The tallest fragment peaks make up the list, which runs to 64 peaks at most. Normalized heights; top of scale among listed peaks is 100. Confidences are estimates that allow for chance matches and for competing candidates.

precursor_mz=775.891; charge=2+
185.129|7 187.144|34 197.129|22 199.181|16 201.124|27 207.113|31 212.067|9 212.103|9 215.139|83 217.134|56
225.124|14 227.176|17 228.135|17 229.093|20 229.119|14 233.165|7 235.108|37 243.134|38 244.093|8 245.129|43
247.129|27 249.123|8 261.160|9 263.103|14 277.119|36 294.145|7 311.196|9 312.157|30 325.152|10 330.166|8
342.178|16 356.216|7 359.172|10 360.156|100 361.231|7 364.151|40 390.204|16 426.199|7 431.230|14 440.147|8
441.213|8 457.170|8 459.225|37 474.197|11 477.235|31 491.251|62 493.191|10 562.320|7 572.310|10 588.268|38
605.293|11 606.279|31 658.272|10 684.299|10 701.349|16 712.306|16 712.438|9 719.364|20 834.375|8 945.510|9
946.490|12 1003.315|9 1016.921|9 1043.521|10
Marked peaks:
247.129 y2 +DL
491.251 y4 +PF
605.293 y5 +N
945.510 y8 +IIN
243.134 b2 +EL
330.166 b3 +S
477.235 b4 +F
606.279 b5 +E
719.364 b6 +I
946.490 b8 +IN
229.119 y2-H2O
225.124 b2-H2O
312.157 b3-H2O
459.225 b4-H2O
588.268 b5-H2O
701.349 b6-H2O
215.139 a2
342.178 internal-INN
356.216 internal-EII
359.172 internal-NPF
360.156 internal-PFD
364.151 internal-SFE
390.204 internal-FEI
474.197 internal-NPFD
Peptide matches:
  ELSFEIINNPFDL, 0.99
Modified residues: none
Explained intensity: 53%
Backbone bonds with an ion: 8 of 12
Organism: Chlorobaculum tepidum
Precursor neutral mass: 1549.767 Da
Residues whose order the peaks leave open: E1-L2, I7-N8, P10-F11, D12-L13

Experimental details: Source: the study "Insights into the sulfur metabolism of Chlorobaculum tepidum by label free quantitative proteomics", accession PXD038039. Derived from Chlorobaculum tepidum TLS. Recorded for this sample: material: whole cell lysate; time: 20 hours post incubation. The peptides come from proteins digested with trypsin. Frag. method: HCD.